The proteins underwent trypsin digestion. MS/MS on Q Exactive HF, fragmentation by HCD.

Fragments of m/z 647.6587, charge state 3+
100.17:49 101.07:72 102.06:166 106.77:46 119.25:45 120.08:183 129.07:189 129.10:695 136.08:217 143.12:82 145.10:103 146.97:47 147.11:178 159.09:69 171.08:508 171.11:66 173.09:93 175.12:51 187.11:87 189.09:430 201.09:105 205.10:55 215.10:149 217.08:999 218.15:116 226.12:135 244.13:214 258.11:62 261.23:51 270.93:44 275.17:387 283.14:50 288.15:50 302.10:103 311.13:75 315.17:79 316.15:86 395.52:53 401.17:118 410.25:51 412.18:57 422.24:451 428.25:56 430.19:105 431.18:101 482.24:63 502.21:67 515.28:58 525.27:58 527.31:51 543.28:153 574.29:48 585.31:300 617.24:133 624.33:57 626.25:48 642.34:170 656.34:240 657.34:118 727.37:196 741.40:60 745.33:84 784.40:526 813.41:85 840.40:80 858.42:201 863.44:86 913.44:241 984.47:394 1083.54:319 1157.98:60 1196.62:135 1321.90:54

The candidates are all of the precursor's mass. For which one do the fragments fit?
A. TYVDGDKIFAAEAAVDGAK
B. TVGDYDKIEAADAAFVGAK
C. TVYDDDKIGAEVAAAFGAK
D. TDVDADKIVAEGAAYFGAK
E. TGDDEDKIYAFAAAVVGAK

Candidate D.

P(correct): 99%
What each peak is:
| m/z | ion |
|---|---|
| 147.11 | y1 |
| 218.15 | y2 |
| 275.17 | y3 |
| 422.24 | y4 |
| 585.31 | y5 |
| 656.34 | y6 |
| 727.37 | y7 |
| 784.40 | y8 |
| 913.44 | y9 |
| 984.47 | y10 |
| 1083.54 | y11 |
| 1196.62 | y12 |
| 813.41 | y16²⁺ |
| 217.08 | b2 |
| 316.15 | b3 |
| 431.18 | b4 |
| 502.21 | b5 |
| 617.24 | b6 |
| 745.33 | b7 |
| 858.42 | b8 |
| 129.10 | y1-H2O |
| 840.40 | b8-H2O |
| 189.09 | a2 |
| 288.15 | a3 |
| 101.07 | int(GA-CO) |
| 129.07 | int(GA) |
| 143.12 | int(VA-CO) |
| 171.11 | int(VA) |
| 173.09 | int(AE-CO) |
| 187.11 | int(DV-CO) |
| 201.09 | int(AE) |
| 205.10 | int(FG) |
| 215.10 | int(DV) |
| 244.13 | int(DK) |
| 258.11 | int(AEG) |
| 302.10 | int(DAD) |
| 401.17 | int(DVDA) |
| 428.25 | int(ADKI) |
| 430.19 | int(DADK) |
| 102.06 | imm E |
| 120.08 | imm F |
| 136.08 | imm Y |